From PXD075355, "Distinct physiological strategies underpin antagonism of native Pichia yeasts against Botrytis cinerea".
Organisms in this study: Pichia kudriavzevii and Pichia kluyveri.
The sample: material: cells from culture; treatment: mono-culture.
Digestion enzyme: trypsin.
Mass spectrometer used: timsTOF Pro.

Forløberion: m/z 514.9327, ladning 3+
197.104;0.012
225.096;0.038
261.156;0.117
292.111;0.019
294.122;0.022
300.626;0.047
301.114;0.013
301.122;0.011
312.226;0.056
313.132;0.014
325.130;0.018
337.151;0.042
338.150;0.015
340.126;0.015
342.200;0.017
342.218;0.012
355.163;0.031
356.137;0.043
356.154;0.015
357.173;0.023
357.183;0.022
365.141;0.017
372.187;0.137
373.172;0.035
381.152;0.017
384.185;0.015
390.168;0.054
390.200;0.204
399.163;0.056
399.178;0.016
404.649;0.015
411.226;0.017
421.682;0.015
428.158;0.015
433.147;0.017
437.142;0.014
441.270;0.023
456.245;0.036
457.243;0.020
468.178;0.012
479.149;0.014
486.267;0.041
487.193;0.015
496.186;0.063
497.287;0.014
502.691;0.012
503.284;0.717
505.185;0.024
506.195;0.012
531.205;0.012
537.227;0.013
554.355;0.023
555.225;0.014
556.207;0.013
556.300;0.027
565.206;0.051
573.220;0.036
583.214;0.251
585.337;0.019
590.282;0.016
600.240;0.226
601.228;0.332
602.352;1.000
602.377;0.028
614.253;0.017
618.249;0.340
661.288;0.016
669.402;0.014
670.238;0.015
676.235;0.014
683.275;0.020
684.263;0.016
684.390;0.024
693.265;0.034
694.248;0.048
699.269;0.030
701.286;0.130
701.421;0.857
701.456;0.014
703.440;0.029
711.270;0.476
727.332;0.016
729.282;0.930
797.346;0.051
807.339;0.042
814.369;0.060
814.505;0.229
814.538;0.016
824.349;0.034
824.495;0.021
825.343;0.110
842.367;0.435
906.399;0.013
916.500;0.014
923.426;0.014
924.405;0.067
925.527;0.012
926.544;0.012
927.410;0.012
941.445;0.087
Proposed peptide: SHSSDSQIVVIENK (confidence 99%)
Molecular formula: C64H107N19O25
Precursor mass error: +5.0 ppm
Share of listed intensity explained: 78%
Backbone bonds with an ion: 10 of 13
Precursor neutral mass: 1541.776 Da
Labelled peaks:
m/z 602.35: y5
m/z 729.28: b7
m/z 701.42: y6
m/z 503.28: y4
m/z 711.27: b7-H2O
m/z 842.37: b8
m/z 601.23: b6
m/z 583.21: b6-H2O
m/z 814.51: y7
m/z 390.20: y3
m/z 372.19: y3-H2O
m/z 701.29: a7
m/z 261.16: y2
m/z 825.34: b8-NH3
m/z 941.45: b9
m/z 924.41: b9-NH3
m/z 496.19: b5-H2O
m/z 814.37: a8
m/z 399.16: b4
m/z 356.14: b7-H2O++
m/z 225.10: b2
m/z 456.25: internal VIEN
m/z 373.17: y3-NH3
m/z 824.35: b8-H2O
m/z 684.39: y6-NH3
m/z 441.27: internal VVIE
m/z 294.12: b3-H2O
m/z 292.11: b6-H2O++
m/z 365.14: b7++
m/z 381.15: b4-H2O
m/z 342.20: internal VIE
m/z 411.23: y11+++
m/z 421.68: b8++
m/z 923.43: b9-H2O
m/z 301.11: b6++
m/z 925.53: y8-NH3
m/z 197.10: a2